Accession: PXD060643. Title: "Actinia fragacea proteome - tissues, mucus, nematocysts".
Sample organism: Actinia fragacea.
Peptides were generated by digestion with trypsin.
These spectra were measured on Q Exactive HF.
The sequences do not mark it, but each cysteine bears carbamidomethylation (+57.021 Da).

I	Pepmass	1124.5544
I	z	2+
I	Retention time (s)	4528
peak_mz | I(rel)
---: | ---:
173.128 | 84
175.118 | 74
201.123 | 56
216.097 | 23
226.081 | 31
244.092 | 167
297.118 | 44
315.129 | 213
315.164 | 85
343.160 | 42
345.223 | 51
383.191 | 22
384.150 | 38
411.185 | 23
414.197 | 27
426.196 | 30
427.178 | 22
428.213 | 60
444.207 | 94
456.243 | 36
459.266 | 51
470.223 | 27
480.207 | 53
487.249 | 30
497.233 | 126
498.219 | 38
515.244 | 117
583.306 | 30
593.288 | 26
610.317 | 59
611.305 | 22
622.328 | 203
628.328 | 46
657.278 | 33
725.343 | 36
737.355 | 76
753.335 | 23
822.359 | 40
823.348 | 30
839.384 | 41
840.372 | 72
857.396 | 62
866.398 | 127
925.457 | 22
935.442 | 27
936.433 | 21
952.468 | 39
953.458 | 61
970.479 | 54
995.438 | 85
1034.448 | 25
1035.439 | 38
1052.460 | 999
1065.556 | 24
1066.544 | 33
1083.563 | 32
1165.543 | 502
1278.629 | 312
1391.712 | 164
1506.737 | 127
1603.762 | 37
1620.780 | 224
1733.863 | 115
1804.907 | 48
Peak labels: 1052.460 is y9; 1165.543 is y10; 1278.629 is y11; 1620.780 is y14; 315.129 is internal NEA; 622.328 is y5; 244.092 is internal NE; 1391.712 is y12; 866.398 is y7; 1506.737 is y13; 497.233 is b5-18; 515.244 is b5; 1733.863 is y15; 444.207 is b4; 995.438 is y8; 315.164 is b3; 173.128 is a2; 737.355 is y6; 175.118 is y1; 840.372 is b8-17; 857.396 is b8; 953.458 is b9-17; 428.213 is internal INEA; 610.317 is b6-18; 201.123 is b2; 970.479 is b9; 345.223 is y3; 459.266 is y4; 1804.907 is y16; 628.328 is b6; 297.118 is internal NEA-18; 343.160 is internal LND; 839.384 is b8-18; 952.468 is b9-18; 1035.439 is y9-17; 498.219 is b5-17; 1603.762 is y14-17; 456.243 is internal LNDL; 725.343 is b7-17; 1066.544 is b10-17; 1083.563 is b10; 226.081 is internal NE-18; 426.196 is b4-18; 487.249 is a5; 414.197 is internal ALND; 1034.448 is y9-18; 1065.556 is b10-18; 216.097 is internal NE-28; 611.305 is b6-17; 427.178 is b4-17
Top hit: SINEALNDLLIGEEDYNGLR (99%)
Modified residues: none
Cleavages seen: 17 of 19
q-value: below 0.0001
From protein: Clathrin heavy chain (LOC116303332, A0A6P8IR16)
Position in protein: 1463-1482
Neutral mass: 2247.094 Da
Order taken from the database: S1-I2, G18-L19